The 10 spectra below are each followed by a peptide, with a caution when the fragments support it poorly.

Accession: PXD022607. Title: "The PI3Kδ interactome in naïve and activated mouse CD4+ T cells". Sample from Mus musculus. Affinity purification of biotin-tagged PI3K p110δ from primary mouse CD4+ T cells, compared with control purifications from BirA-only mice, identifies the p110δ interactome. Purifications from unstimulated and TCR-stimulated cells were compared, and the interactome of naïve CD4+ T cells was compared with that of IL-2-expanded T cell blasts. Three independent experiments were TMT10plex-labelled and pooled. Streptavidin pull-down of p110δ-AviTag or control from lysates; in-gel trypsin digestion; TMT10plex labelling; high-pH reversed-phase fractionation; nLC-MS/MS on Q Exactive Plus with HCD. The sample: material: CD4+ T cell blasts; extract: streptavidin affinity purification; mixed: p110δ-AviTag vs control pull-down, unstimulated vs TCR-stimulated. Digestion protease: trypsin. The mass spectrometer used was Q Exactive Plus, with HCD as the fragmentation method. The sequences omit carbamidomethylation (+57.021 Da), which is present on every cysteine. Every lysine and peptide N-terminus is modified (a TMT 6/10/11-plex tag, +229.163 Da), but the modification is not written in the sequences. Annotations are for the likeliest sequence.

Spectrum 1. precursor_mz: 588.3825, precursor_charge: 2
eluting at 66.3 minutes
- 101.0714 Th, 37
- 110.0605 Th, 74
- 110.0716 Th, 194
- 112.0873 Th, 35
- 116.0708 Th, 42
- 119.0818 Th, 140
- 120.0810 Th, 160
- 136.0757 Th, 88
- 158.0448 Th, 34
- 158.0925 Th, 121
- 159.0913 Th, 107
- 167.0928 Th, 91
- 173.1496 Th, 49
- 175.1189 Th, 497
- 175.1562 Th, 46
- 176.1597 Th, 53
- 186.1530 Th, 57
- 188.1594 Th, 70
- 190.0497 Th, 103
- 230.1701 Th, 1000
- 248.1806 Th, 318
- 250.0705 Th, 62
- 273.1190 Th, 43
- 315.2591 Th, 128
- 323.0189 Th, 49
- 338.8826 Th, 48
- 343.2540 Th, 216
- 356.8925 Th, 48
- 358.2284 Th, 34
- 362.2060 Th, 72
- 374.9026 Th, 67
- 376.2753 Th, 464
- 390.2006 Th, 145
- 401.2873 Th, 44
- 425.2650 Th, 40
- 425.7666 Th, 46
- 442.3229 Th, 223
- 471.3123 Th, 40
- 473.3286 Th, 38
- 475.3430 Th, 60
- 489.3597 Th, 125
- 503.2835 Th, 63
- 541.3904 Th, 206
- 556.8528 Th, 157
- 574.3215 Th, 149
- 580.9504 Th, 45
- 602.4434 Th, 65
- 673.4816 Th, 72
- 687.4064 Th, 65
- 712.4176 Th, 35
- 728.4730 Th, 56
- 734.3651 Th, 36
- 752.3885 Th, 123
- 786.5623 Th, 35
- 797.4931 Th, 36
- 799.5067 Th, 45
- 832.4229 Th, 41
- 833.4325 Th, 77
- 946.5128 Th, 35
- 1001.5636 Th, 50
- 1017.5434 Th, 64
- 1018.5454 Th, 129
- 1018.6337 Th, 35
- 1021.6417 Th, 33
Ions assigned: no ion series assigned
Interpretation: unassigned

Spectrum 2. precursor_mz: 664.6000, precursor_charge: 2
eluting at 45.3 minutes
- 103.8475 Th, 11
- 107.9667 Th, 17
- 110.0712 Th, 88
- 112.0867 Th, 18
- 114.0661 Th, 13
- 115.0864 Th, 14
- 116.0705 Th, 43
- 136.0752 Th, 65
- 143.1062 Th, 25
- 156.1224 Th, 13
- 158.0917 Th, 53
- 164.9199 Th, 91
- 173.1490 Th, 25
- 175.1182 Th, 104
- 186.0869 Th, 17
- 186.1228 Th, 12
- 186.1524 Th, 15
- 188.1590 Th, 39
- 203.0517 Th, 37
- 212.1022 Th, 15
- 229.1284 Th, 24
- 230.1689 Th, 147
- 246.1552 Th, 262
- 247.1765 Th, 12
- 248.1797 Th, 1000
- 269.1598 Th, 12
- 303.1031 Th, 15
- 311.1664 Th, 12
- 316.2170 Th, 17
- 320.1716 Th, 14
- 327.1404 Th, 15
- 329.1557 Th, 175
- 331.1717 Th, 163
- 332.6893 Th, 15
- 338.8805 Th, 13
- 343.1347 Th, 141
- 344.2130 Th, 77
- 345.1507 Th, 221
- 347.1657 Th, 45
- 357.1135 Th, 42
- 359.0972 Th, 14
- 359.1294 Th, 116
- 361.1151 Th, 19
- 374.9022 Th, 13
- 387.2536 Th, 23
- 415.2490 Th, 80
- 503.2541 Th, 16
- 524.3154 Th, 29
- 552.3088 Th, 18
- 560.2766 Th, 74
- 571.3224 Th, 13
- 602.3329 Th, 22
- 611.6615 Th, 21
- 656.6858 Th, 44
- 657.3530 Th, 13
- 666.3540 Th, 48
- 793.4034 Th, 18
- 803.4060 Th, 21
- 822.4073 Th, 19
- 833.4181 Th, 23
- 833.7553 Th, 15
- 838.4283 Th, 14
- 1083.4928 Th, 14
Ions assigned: no ion series assigned
Interpretation: not identified

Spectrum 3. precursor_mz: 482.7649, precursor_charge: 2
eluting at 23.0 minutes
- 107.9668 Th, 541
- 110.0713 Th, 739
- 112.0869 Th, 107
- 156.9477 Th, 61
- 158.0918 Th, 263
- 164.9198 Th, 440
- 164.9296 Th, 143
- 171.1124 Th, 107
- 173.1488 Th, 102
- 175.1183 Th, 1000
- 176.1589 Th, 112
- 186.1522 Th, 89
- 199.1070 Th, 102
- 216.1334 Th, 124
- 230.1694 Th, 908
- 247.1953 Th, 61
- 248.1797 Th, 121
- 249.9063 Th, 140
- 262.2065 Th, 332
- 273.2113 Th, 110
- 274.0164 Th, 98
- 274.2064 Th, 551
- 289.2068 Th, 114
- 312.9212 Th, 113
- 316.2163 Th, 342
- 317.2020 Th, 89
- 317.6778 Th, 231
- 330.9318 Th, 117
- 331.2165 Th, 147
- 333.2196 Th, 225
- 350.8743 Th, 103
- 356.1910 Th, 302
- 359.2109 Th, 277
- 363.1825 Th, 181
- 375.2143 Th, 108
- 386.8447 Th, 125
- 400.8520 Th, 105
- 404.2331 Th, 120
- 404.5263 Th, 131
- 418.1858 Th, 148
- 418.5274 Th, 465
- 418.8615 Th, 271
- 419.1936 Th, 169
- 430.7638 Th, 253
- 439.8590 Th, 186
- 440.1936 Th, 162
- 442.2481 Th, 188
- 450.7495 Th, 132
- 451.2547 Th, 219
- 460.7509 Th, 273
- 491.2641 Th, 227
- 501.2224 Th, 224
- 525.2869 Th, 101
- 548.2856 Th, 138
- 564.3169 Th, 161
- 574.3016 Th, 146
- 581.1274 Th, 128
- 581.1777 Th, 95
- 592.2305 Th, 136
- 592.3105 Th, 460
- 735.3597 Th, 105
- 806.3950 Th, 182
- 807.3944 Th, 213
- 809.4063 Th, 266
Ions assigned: 175.1183 [y(1)+], 317.2020 [b(1)+], 404.2331 [b(2)+], 491.2641 [b(3)+], 592.3105 [b(4)+], 158.0918 [y(1)-NH3+], 356.1910 [y(3)-NH3+], 574.3016 [b(4)-H2O+], 289.2068 [a(1)+], 564.3169 [a(4)+], 112.0869 [R-NH3 immonium], 230.1694 [intact tag]
Interpretation: SSSTPTR (tentative)

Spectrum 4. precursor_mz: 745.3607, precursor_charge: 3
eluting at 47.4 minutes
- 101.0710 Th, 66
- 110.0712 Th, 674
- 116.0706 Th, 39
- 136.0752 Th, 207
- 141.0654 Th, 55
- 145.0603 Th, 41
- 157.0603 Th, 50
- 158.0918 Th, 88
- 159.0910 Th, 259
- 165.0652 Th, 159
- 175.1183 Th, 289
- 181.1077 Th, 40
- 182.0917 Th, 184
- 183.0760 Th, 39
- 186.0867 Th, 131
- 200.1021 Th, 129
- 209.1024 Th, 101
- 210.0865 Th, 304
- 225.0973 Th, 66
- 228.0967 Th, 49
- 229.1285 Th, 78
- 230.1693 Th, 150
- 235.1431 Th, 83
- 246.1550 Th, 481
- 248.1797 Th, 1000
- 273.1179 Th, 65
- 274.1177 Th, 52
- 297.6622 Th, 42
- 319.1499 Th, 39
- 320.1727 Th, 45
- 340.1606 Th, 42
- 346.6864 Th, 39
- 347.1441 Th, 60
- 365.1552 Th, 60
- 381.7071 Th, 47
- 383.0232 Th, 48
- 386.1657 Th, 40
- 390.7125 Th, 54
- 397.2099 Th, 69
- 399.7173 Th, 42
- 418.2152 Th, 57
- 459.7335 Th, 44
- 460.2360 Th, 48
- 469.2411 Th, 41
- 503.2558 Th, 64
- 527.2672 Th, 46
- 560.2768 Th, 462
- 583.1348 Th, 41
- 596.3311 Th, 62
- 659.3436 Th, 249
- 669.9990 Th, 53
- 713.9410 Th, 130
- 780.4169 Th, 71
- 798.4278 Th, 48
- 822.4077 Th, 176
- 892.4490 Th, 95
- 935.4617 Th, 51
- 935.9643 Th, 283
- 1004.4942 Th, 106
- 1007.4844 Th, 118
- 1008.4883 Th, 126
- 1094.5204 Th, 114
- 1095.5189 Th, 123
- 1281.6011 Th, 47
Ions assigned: no ion series assigned
Interpretation: unknown

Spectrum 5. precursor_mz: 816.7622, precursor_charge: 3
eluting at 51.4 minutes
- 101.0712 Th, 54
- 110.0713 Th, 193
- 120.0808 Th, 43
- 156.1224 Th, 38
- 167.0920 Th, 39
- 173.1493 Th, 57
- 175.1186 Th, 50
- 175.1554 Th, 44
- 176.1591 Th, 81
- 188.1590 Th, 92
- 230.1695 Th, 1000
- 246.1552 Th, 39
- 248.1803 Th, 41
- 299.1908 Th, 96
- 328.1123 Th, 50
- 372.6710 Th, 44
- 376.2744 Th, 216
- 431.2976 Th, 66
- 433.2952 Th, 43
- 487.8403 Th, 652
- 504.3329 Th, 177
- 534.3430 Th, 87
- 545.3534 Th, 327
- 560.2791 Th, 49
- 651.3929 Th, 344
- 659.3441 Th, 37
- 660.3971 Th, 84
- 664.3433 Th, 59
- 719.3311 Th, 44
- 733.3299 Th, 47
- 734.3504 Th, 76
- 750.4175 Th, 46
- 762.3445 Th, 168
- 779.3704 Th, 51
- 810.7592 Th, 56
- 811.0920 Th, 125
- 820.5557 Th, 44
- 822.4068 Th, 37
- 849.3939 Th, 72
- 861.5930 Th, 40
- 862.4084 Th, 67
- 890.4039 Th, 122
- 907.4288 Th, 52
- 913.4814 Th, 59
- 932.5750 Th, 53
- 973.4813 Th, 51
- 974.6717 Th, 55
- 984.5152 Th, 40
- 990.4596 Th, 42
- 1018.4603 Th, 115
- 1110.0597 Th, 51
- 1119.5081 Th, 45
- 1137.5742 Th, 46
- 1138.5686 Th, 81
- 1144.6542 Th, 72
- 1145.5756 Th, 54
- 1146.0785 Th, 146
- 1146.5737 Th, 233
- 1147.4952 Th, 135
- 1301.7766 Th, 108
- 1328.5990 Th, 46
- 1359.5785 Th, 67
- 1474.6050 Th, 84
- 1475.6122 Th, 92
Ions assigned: no ion series assigned
Interpretation: unidentified

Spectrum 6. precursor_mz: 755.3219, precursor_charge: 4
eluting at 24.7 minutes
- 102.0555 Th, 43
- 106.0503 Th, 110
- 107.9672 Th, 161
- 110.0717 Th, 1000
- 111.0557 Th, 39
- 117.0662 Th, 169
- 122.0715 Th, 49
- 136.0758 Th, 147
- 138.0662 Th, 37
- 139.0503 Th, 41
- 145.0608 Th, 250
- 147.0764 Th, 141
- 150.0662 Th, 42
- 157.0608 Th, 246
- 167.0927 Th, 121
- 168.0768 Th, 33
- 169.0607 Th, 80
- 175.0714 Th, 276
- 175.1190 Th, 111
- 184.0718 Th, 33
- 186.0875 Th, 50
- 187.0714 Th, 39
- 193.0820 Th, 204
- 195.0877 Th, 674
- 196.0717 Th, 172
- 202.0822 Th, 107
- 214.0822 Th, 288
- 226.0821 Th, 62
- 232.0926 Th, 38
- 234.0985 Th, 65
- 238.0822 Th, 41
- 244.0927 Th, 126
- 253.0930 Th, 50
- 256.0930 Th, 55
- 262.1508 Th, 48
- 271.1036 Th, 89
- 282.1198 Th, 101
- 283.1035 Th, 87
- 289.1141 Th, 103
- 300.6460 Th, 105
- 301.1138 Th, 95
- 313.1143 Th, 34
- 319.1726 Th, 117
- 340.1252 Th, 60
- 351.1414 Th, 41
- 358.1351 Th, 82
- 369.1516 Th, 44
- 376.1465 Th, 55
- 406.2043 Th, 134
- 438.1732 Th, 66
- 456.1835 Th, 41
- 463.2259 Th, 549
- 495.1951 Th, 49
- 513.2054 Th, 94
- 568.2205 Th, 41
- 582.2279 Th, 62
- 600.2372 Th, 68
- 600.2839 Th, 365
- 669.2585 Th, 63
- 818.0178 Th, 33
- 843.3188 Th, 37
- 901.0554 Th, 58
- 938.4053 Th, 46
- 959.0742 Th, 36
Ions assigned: no ion series assigned
Interpretation: unassigned

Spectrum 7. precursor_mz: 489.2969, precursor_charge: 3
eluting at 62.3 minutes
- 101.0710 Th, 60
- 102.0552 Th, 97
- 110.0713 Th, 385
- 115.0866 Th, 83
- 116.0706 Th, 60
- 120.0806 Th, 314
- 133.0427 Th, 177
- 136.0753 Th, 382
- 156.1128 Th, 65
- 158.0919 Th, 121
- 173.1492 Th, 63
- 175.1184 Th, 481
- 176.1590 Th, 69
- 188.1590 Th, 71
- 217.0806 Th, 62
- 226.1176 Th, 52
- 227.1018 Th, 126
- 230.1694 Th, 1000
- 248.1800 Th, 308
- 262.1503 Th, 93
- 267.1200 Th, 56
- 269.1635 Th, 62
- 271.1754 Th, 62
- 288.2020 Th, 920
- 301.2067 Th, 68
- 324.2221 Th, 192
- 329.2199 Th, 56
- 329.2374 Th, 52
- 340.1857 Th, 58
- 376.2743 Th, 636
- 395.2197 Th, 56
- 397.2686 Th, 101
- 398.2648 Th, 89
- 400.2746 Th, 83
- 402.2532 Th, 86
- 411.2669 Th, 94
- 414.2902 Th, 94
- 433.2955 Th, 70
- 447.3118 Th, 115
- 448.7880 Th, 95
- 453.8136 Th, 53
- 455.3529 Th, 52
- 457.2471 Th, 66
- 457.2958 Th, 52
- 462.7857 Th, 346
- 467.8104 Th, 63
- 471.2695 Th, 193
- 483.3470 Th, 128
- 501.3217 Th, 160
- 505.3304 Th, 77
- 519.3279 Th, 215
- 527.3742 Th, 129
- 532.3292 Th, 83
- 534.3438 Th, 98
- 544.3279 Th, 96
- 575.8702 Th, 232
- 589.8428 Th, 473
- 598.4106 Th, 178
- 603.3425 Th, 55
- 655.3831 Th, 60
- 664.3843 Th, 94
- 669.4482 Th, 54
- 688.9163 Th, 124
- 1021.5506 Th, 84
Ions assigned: 175.1184 [y(1)+], 288.2020 [y(2)+], 411.2669 [b(3)++], 467.8104 [b(4)++], 532.3292 [b(5)++], 589.8428 [b(6)++], 158.0919 [y(1)-NH3+], 271.1754 [y(2)-NH3+], 329.2199 [b(2)-NH3++], 102.0552 [E immonium], 120.0806 [F immonium], 230.1694 [intact tag]
Interpretation: KSFLEDIR (leaning) / IFSKEDLR (doubtful)
The evidence is split between these peptides.

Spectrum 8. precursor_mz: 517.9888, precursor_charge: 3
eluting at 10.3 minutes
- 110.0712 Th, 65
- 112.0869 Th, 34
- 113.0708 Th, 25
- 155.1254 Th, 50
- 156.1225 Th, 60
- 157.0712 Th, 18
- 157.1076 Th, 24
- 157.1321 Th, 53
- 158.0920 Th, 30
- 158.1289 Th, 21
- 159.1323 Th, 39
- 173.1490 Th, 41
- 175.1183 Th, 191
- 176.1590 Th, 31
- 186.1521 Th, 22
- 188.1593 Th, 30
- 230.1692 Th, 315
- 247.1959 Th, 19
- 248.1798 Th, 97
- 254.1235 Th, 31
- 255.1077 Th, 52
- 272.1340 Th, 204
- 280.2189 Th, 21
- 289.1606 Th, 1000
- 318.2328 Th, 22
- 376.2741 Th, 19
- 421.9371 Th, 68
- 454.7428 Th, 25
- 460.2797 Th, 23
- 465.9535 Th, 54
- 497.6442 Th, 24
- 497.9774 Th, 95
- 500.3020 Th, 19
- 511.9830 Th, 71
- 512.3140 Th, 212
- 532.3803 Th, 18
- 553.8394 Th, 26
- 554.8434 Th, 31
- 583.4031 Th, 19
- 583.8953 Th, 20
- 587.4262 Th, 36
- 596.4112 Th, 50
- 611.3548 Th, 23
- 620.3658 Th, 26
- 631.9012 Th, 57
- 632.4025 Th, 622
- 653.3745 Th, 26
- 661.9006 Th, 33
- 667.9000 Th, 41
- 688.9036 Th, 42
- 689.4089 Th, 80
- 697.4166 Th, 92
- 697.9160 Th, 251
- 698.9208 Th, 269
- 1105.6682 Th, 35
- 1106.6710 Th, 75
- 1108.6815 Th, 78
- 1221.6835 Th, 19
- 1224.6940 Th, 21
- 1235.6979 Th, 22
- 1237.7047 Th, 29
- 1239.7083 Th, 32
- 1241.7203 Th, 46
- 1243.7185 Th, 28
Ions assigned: no ion series assigned
Interpretation: none found

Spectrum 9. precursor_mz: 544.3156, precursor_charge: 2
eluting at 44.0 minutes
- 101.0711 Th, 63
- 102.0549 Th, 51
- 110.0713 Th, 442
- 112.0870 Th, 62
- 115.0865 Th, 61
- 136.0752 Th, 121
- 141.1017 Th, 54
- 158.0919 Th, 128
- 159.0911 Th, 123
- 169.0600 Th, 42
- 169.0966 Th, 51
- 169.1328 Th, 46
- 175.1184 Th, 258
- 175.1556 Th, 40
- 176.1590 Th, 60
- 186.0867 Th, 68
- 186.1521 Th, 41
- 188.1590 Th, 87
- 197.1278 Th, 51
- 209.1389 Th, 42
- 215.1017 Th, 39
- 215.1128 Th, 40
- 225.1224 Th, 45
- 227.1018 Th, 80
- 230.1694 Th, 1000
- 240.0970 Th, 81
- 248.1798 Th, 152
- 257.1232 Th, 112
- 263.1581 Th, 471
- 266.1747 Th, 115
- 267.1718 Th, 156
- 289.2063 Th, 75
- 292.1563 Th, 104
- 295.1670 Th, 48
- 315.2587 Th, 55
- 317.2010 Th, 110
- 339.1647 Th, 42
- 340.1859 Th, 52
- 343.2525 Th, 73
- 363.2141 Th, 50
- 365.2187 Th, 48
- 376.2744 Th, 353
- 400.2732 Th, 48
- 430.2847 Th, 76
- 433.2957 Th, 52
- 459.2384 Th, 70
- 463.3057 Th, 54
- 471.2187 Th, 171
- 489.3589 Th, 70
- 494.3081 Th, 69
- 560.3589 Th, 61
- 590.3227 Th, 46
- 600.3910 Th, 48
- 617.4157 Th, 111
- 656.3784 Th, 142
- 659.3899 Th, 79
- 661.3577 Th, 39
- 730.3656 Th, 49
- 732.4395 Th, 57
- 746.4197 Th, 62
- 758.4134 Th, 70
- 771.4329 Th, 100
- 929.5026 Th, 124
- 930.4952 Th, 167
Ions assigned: 175.1184 [y(1)+], 771.4329 [y(7)+], 317.2010 [b(1)+], 656.3784 [b(4)+], 158.0919 [y(1)-NH3+], 215.1128 [y(2)-NH3+], 289.2063 [a(1)+], 102.0549 [E immonium], 112.0870 [R-NH3 immonium], 230.1694 [intact tag]
Interpretation: SPEIISGR (tentative) / SLVAPTDR (doubtful)
The evidence is split between these peptides.

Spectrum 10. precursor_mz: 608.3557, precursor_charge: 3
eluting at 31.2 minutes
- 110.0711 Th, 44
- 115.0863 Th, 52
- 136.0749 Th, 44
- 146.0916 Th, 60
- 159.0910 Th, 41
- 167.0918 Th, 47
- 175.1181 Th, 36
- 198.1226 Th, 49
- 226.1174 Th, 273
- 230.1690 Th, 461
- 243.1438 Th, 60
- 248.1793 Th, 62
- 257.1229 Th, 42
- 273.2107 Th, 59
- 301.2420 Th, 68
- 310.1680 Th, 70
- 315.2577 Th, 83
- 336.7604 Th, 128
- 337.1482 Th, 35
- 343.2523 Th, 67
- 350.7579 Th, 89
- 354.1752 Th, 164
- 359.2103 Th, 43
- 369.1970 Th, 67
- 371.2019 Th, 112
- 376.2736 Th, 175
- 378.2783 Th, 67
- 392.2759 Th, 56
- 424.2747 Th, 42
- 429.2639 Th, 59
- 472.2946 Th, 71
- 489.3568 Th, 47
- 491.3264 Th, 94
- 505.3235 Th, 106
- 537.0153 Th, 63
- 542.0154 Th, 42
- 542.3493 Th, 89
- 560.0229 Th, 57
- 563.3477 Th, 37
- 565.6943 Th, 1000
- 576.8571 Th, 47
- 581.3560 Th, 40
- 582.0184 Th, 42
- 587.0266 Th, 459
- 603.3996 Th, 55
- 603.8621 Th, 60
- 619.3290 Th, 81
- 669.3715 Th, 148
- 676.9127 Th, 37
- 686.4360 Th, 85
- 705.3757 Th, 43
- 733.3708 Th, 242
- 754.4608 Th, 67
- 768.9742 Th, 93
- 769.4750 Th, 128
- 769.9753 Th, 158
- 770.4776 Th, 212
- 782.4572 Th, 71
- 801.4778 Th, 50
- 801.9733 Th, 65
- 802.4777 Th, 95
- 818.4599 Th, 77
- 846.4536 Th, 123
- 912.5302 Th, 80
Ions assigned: 376.2736 [y(1)+], 489.3568 [y(2)+], 603.3996 [y(3)+], 343.2523 [b(1)+], 350.7579 [b(2)++], 424.2747 [b(3)++], 686.4360 [y(4)-CH4SO+], 912.5302 [y(6)-CH4SO+], 315.2577 [a(1)+], 587.0266 [p-CH4SO+++], 230.1690 [intact tag]
Interpretation: LKM[+15.9949]PEM[+15.9949]NIK (doubtful)